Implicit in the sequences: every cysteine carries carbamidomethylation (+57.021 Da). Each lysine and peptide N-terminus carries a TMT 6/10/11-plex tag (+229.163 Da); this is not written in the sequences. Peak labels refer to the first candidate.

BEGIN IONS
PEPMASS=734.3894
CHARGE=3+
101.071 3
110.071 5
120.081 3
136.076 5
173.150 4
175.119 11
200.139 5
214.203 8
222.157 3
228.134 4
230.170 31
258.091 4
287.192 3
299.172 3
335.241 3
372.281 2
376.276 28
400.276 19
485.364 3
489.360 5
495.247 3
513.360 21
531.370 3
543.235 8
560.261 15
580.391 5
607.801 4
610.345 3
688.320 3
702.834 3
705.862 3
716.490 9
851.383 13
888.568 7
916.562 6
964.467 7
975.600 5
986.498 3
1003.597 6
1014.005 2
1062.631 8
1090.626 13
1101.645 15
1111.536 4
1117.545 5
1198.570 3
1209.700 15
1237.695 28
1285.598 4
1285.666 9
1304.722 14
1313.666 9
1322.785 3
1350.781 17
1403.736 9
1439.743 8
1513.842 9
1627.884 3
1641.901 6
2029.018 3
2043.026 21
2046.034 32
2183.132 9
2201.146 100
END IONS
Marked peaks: 101.071 -> Imm-Q; 120.081 -> Imm-F; 136.076 -> Imm-Y; 175.119 -> y1; 230.170 -> cleaved tag; 543.235 -> y4-NH3; 560.261 -> y4; 610.345 -> b7-H2O++; 688.320 -> y5; 851.383 -> y6; 888.568 -> a4; 916.562 -> b4; 964.467 -> y7; 975.600 -> a5; 1003.597 -> b5; 1062.631 -> a6; 1090.626 -> b6; 1111.536 -> y8; 1198.570 -> y9; 1209.700 -> a7; 1237.695 -> b7; 1285.598 -> y10; 1322.785 -> a8; 1350.781 -> b8; 1513.842 -> b9; 1641.901 -> b10; 2201.146 -> p
Putative peptide: SKNQSSFIYQPCQR
Chance of being right: 99%
Formula: C90[13C]8H155N25[15N]2O28S
Bond coverage: 8 of 13
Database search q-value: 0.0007
Protein: Tumor protein p53-inducible nuclear protein 2 (TP53INP2, Q8IXH6)
Residues: 203-216
Stretches of unproven order: S1-Q4, P11-Q13

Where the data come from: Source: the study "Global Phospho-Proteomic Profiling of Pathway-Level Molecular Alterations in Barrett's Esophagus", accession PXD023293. Sampled organism(s): Homo sapiens. Recorded for this sample: material: esophageal biopsy; multiplexed: Barrett's esophagus, paired adjacent normal and non-Barrett's control biopsies. The digestion used trypsin. Mass spectrometer: Q Exactive HF-X. These are deconvoluted peaks, so an ion of higher charge, the precursor included, can appear at its 1+ m/z.